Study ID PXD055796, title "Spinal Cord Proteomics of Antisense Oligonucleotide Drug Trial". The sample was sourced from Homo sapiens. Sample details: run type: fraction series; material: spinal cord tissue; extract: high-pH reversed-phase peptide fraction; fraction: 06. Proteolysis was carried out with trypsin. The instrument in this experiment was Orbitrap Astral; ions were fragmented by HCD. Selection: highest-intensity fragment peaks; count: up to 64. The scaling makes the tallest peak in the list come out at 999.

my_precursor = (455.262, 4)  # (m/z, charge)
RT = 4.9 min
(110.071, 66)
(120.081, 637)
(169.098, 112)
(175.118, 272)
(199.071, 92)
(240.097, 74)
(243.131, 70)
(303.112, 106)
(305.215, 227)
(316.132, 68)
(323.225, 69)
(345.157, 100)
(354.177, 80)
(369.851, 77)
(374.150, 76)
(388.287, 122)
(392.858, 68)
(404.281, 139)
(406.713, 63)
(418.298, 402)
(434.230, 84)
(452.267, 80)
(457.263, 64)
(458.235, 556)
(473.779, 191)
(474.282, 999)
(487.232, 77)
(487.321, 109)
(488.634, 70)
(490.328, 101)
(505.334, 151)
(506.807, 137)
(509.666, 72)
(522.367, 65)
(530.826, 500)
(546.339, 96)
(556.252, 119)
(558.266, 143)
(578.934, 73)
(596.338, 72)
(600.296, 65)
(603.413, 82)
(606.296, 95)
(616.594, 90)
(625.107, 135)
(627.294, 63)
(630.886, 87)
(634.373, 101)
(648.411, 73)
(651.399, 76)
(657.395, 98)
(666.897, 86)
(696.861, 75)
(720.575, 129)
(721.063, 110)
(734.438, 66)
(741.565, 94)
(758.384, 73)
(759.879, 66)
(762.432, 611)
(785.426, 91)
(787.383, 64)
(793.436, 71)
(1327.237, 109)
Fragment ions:
* 175.118 = y1+
* 303.112 = int. C[Carbamidomethyl]AA
* 305.215 = intact tag
* 345.157 = b3+
* 374.150 = int. C[Carbamidomethyl]AAA
* 458.235 = y4+
* 474.282 = y6++
* 487.232 = b5+
* 530.826 = y7++
* 558.266 = b6+
* 603.413 = int. LGK[TMTpro]
* 627.294 = b7-H2O+
* 630.886 = y9++
* 657.395 = y10-H2O++
* 758.384 = b8+
Match: LC[Carbamidomethyl]AAAASILGK[TMTpro]PADR
Conf.: 0.99
Monoisotopic mass: 1817.0154 Da | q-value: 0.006 | Observed mass: 1817.019 Da | Order not shown by the fragments: L1-A3, S7-I8, G10-K11, P12-D14